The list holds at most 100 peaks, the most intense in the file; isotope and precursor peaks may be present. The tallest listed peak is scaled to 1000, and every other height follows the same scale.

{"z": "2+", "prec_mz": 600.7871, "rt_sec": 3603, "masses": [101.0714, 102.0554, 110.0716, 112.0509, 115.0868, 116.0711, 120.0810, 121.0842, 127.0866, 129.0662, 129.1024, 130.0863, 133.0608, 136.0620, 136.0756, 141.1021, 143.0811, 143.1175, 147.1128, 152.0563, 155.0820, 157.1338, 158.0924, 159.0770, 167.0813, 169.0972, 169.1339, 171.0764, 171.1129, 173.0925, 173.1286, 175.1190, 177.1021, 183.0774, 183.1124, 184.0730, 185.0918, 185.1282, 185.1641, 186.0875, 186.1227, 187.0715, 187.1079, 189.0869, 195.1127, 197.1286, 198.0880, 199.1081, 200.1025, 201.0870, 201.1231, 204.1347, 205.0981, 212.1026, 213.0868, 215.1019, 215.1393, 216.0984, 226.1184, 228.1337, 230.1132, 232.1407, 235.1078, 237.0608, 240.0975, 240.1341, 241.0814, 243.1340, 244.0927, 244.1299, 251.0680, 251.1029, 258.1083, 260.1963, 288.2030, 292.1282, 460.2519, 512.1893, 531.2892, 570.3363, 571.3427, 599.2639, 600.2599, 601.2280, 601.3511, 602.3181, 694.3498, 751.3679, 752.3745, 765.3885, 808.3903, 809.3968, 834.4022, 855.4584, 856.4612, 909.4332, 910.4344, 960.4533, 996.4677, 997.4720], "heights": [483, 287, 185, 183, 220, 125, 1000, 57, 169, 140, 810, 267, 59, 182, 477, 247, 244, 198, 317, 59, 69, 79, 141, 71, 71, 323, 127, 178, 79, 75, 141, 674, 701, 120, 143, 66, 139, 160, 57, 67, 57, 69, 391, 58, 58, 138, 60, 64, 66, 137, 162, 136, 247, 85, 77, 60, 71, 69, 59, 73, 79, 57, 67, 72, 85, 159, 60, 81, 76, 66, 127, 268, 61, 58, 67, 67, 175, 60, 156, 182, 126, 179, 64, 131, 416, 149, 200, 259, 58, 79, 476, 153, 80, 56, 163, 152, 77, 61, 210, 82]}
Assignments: y1 175.12; y4 460.25; y5 531.29; y6 694.35; y7 751.37; y8 808.39; y9 909.43; y10 996.47; b2 205.10; b3 292.13; y1-NH3 158.09; a2 177.10; internal TGG-H2O 198.09; internal TGG 216.10; F immonium 120.08; Y immonium 136.08; F immonium 13C 121.08; y7 13C 752.37; y8 13C 809.40; y9 13C 910.43; y10 13C 997.47
Suggested sequence: GFSTGGYAGLDR
Conf.: 0.99
PTMs: none
Formula: C52H77N15O18
Source protein: Phospho-2-dehydro-3-deoxyheptonate aldolase (D9Q98_001915, A0A9D4Z0Q4)
Protein's organism: Chlorella vulgaris

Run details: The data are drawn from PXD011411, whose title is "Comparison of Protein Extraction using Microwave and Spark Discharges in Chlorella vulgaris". Source organism: Chlorella vulgaris. Pellets bead-homogenised in TRIS/NaCl/TCEP buffer with CHAPS rinse; acetone precipitation, TCEP reduction, iodoacetamide alkylation, trypsin digestion, C18 stage-tip desalting; nano-LC reversed-phase C18 245 min gradient on Q Exactive, DDA Top10 HCD, label-free. Recorded for this sample: material: whole cells; treatment: spark discharge; extract: pellet; time: directly processed. The sample was digested using trypsin. The instrument was Q Exactive, and the fragmentation method was HCD.